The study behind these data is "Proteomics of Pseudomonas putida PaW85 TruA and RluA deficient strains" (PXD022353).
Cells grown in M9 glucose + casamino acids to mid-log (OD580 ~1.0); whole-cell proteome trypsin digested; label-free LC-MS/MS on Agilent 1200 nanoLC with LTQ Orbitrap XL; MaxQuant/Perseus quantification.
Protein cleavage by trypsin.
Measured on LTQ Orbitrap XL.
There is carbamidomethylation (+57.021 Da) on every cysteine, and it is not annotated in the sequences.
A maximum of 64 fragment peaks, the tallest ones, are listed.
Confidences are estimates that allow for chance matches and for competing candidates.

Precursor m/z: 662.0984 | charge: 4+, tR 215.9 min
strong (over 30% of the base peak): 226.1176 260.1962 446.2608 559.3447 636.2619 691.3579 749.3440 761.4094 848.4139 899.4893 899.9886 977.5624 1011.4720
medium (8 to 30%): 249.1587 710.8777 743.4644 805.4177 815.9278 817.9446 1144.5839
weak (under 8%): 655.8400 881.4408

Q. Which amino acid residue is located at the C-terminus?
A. Lysine (K)

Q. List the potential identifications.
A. {"KDYNDLVYLTADEKYAAIIADIK": "99%"}

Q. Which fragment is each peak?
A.
ion	m/z
b2-18	226.1176
y2	260.1962
y4	446.2608
y5	559.3447
b5	636.2619
y13^2+	710.8777
y7	743.4644
b6	749.3440
y14^2+	761.4094
y15^2+	817.9446
b7	848.4139
y16^2+	899.4893
y16^2+ iso1	899.9886
y9	977.5624
b8	1011.4720

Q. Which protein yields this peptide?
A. Protein translocase subunit SecA (secA, Q88N69), residues 421 to 443.

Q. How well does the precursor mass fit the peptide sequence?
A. Theoretical m/z 662.0982; mass error +0.3 ppm.

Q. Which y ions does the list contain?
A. y2, y4, y5, y7, y9, y13, y14, y15 and y16.